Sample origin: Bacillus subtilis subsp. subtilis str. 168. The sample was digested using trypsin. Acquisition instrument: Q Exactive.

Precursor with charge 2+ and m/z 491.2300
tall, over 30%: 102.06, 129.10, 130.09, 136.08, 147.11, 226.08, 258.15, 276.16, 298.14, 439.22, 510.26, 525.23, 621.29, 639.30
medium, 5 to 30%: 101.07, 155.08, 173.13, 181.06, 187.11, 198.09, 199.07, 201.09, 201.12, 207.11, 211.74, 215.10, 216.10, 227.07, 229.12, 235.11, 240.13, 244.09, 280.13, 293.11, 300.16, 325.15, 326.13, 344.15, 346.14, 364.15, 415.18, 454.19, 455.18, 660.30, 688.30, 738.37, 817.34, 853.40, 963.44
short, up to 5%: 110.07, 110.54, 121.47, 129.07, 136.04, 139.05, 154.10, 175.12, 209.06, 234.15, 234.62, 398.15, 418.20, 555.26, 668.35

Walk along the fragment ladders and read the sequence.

The precursor m/z of 491.2300 at charge 2+ translates to a neutral mass of 980.445 Da.

The y series goes from the C-terminus, and its starting value is water plus a proton (19.018):
y1 147.11: +128.09 = K
y2 276.16: +129.05 = E
y3 439.22: +163.06 = Y
y4 510.26: +71.04 = A
y5 639.30: +129.04 = E
y6 738.37: +99.07 = V
y7 853.40: +115.03 = D
Delta mass, final y ion to intact peptide (MH+): 128.05 = Q

We match the spectrum to QDVEAYEK, calculated mass 980.445 Da.

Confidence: confident, 99%
Peak assignments:
101.07	a1
102.06	imm. E
129.10	y1-H2O
130.09	y1-NH3
136.08	imm. Y
147.11	y1
187.11	internal-DV-CO
201.09	internal-EA
201.12	internal-VE-CO
207.11	internal-AY-CO
215.10	internal-DV
216.10	a2
226.08	b2-H2O
227.07	b2-NH3
229.12	internal-VE
235.11	internal-AY
244.09	b2
258.15	y2-H2O
276.16	y2
293.11	internal-YE
300.16	internal-VEA
325.15	b3-H2O
326.13	b3-NH3
344.15	internal-DVE
346.14	internal-EAY-H2O
364.15	internal-EAY
415.18	internal-DVEA
439.22	y3
454.19	b4-H2O
455.18	b4-NH3
510.26	y4
525.23	b5-H2O
621.29	y5-H2O
639.30	y5
688.30	b6-H2O
738.37	y6
817.34	b7-H2O
853.40	y7